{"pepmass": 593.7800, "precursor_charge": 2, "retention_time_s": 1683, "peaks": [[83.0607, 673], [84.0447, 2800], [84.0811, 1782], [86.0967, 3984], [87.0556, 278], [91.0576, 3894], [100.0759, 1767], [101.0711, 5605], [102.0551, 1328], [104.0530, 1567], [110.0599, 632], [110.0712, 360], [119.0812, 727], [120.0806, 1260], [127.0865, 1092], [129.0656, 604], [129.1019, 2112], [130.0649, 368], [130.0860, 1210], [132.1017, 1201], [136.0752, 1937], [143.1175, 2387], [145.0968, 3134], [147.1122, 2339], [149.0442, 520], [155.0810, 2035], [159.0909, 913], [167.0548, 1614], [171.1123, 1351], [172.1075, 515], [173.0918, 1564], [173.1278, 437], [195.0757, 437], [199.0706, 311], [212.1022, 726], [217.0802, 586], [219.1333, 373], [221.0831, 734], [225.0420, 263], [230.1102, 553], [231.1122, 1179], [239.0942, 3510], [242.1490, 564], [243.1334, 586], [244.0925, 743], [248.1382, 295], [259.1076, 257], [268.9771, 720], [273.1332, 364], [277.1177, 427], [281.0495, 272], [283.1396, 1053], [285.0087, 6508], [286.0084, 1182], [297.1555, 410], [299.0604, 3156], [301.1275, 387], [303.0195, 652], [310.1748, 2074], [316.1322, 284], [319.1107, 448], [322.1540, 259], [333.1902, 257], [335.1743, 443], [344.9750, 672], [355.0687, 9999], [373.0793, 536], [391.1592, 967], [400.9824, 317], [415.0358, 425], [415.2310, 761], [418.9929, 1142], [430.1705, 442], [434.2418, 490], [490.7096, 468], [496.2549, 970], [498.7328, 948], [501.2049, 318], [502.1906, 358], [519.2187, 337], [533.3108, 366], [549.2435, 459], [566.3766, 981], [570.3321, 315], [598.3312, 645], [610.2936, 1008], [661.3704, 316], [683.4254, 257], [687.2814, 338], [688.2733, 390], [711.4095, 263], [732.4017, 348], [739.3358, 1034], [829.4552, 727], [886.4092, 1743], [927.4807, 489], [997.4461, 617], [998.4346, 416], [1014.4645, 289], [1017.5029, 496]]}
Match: ATQFENWYK (confidence 99%)
Elemental formula: C56H75N13O16
Calculated monoisotopic mass: 1185.5455 Da
Error: -0.0 ppm
Share of listed intensity explained: 35%
Bond coverage: 7 of 8
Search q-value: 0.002
Precursor neutral mass: 1185.545 Da
Order taken from the database: A1-T2
Peak assignments: 101.0711 [immonium Q] | 145.0968 [a2] | 84.0447 [immonium E-H2O] | 147.1122 [y1] | 129.1019 [y1-H2O] | 310.1748 [y2] | 155.0810 [b2-H2O] | 136.0752 [immonium Y] | 84.0811 [immonium K-NH3] | 886.4092 [y6] | 173.0918 [b2] | 102.0551 [immonium E] | 120.0806 [immonium F] | 130.0860 [y1-NH3] | 283.1396 [b3-H2O] | 739.3358 [y5] | 610.2936 [y4] | 496.2549 [y3] | 391.1592 [internal FEN] | 498.7328 [y7-H2O(2+)] | 159.0909 [immonium W] | 997.4461 [y7-NH3] | 430.1705 [internal ENW] | 519.2187 [internal QFEN] | 1014.4645 [y7] | 87.0556 [immonium N]

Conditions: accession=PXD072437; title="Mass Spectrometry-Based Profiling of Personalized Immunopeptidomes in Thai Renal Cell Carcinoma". Organism of origin: Homo sapiens. Experimental condition: material: kidney tumour tissue; clinical group: renal cell carcinoma; extract: HLA class I immunopeptides (W6/32 immunoprecipitation); fraction: 3. A protease was not used on the sample before the peptides were measured. Tandem mass spectra were obtained on Q Exactive HF.